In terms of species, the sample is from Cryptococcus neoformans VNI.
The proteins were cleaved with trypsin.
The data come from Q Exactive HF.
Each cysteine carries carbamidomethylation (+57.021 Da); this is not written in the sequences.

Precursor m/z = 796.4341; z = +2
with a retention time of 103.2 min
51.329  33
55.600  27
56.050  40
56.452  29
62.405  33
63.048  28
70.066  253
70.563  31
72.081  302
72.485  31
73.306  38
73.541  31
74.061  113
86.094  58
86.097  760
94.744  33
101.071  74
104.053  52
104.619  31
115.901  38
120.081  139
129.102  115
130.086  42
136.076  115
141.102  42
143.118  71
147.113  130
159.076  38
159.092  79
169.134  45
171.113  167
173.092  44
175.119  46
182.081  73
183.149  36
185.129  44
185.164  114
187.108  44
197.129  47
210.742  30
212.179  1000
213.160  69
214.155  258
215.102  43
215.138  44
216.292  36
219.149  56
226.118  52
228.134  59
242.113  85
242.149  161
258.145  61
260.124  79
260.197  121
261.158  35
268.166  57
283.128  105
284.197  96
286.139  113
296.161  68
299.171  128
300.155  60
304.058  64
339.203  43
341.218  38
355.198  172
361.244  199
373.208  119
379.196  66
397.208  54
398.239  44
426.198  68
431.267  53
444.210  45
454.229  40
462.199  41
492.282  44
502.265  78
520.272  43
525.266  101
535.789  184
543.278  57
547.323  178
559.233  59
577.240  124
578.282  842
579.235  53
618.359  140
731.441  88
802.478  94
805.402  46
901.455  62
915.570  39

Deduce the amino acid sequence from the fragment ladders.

Since the precursor at m/z 796.4341 has charge 2+, its neutral mass is 1590.854 Da.

Take water plus a proton (19.018) as the start and read the y series from the C-terminus:
y1 147.113: +128.095 = K
y2 260.197: +113.084 = L/I
y3 361.244: +101.047 = T
y4 547.323: +186.079 = W
y5 618.359: +71.036 = A
y6 731.441: +113.082 = L/I
y7 802.478: +71.037 = A
y8 915.570: +113.092 = L/I
Delta mass, final y ion to intact peptide (MH+): 676.29 = a gap that this step does not resolve

Beginning at a proton (1.007), read the b ions from the N-terminus:
b2 171.113: +170.106 = possibly A + V, or G + L/I (order not shown)
b3 228.134: +57.021 = G
b5 462.199: +234.065 = possibly M(+15.99) + S (order not shown)

From b 462.199, y 915.570 and the neutral mass: 215.10 = possibly N + T, or Q + S (order not shown)

Sequence with mass gaps: [170.106]G[234.065][215.10]LALAWTLK. L = Leu or Ile.

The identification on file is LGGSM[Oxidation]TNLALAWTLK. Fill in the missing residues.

The gap of 170.106 is LG, calculated 170.106.
The gap of 234.065 is SM[Oxidation], calculated 234.067.
The gap of 215.10 is TN, calculated 215.091.
Total: 1590.844 Da calculated, 1590.854 Da from the precursor.

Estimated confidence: 90%
Annotated peaks: 74.061 is immonium T | 86.097 is immonium L/I | 104.053 is immonium M | 129.102 is y1-H2O | 130.086 is y1-NH3 | 143.118 is a2 | 147.113 is y1 | 159.092 is immonium W | 171.113 is b2 | 228.134 is b3 | 260.197 is y2 | 299.171 is NLA internal | 361.244 is y3 | 462.199 is b5 | 547.323 is y4 | 618.359 is y5 | 731.441 is y6 | 802.478 is y7 | 915.570 is y8